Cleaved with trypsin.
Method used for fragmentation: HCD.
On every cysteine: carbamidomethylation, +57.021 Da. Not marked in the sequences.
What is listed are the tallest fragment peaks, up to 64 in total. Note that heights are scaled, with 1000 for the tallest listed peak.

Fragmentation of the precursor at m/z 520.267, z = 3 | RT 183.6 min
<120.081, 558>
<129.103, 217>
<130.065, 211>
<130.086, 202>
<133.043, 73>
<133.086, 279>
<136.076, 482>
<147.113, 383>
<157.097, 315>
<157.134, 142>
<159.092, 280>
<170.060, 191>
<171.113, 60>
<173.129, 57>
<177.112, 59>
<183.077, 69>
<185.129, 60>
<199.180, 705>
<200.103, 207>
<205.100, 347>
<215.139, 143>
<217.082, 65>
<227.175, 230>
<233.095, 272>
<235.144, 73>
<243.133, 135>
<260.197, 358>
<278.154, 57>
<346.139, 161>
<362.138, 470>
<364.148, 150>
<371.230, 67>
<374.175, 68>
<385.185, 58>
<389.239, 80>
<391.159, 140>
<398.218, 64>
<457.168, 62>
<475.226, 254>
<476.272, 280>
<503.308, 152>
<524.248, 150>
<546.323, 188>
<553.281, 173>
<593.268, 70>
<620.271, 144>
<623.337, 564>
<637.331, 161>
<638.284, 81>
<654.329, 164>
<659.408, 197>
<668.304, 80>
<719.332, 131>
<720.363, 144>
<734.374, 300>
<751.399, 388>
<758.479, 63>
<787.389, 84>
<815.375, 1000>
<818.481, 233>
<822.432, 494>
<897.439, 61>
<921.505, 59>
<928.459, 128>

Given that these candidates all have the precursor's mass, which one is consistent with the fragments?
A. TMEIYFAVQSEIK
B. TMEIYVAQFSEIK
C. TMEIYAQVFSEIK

Answer: B
b and y ions matched in the spectrum: 9 for A, 12 for B and 10 for C.

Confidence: 0.99
Ions assigned:
imm(F)	120.081
y1-H2O	129.103
y1-NH3	130.086
imm(Y)	136.076
y1	147.113
int VA	171.113
int AQ	200.103
a2	205.100
int EI-CO	215.139
int SE	217.082
b2	233.095
int EI	243.133
y2	260.197
int FSE-H2O	346.139
b3	362.138
int FSE	364.148
y3-H2O	371.230
int MEI	374.175
y3	389.239
b4	475.226
y4	476.272
b5-H2O	620.271
y5	623.337
b5	638.284
y12-H2O++	720.363
y6-NH3	734.374
y6	751.399
y7	822.432
y8	921.505